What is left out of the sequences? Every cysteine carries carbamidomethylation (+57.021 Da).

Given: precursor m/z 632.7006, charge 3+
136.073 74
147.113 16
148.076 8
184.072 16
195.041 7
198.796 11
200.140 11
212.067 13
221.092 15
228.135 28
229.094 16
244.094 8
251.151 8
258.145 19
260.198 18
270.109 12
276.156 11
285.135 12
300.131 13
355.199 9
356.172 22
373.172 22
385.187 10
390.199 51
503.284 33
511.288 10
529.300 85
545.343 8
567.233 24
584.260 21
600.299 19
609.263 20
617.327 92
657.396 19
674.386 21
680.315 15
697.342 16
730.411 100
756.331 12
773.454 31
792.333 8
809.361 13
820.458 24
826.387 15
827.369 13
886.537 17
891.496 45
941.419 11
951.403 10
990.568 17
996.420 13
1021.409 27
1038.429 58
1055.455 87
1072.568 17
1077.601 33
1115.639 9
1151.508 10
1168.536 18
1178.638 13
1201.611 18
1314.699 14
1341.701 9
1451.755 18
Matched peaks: 200.140 [y3-17^2], 545.343 [y4], 674.386 [y5], 773.454 [y6], 886.537 [y7], 1115.639 [y9]
Ranked matches:
#1 EALKEPITQIVEEIKR (strong, 90%)
Modifications: none
Elemental formula: C84H146N22O27
Explained intensity: 7%
Bond coverage: 5 of 15
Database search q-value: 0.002
Protein: Cell shape-determining protein MreB (mreB, A0A0B7GWY9)
Probably co-isolated: NNAFHIEGGDILNINEK/3 at m/z 633.32, with 147.113 [y1], 229.094 [b2], 276.156 [y2], 300.131 [b3], 390.199 [y3], 503.284 [y4], 584.260 [b5], 617.327 [y5], 697.342 [b6], 730.411 [y6], 826.387 [b7], 1055.455 [b10], 1072.568 [y10], 1168.536 [b11], 1201.611 [y11], 1314.699 [y12], 1451.755 [y13]

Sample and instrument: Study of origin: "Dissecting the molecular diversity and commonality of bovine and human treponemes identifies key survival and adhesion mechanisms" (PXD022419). Experimental condition: organism: Treponema phagedenis; material: cell pellet. Digested with trypsin. The measurements were made on Q Exactive.